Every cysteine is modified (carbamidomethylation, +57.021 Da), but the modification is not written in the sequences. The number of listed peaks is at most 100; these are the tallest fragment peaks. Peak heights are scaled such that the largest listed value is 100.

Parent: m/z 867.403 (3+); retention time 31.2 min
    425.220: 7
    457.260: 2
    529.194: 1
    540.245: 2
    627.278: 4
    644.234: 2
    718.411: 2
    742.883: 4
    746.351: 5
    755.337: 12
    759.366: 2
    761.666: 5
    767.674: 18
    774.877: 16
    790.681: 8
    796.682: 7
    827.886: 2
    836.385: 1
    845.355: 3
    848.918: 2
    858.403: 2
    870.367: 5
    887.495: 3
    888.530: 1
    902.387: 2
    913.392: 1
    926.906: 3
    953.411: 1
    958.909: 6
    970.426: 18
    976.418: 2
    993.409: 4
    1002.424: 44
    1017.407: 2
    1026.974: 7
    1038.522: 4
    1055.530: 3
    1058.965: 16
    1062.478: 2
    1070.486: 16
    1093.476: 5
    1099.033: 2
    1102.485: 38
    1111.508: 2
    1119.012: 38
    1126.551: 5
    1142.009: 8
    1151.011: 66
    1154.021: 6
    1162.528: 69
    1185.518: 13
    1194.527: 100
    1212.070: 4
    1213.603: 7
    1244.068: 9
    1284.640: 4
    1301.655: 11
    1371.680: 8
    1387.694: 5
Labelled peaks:
425.220 → y3+ +YSR
540.245 → y4+ +D
627.278 → y5+ +S
755.337 → y6+ +Q
870.367 → y7+ +D
1017.407 → y8+ +M(+15.99)
845.355 → y14++
958.909 → y16++ +NL
1002.424 → y17++ +S
1058.965 → y18++ +I
1102.485 → y19++ +S
1151.011 → y20++ +P
767.674 → y20+++
1194.527 → y21++ +S
1244.068 → y22++ +V
970.426 → y17-CH4SO++
993.409 → y17-H2O++
1026.974 → y18-CH4SO++
1070.486 → y19-CH4SO++
1093.476 → y19-H2O++
1119.012 → y20-CH4SO++
1142.009 → y20-H2O++
1162.528 → y21-CH4SO++
1185.518 → y21-H2O++
1212.070 → y22-CH4SO++
Top candidate: LVSPSISNLRDESGQM(+15.99)DQSDYSR
Conf.: 99%
Theoretical neutral mass: 2599.1820 Da; Intensity explained: 79%; Bond coverage: 14 of 22; Observed mass: 2599.187 Da

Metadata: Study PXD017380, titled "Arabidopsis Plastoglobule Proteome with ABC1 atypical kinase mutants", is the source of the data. This one is from Arabidopsis thaliana. Sample details: strain: Col-0; time: 2.5 weeks growth; medium: soil, 16 hour photoperiod. Digestion enzyme: trypsin. Recorded on Q Exactive.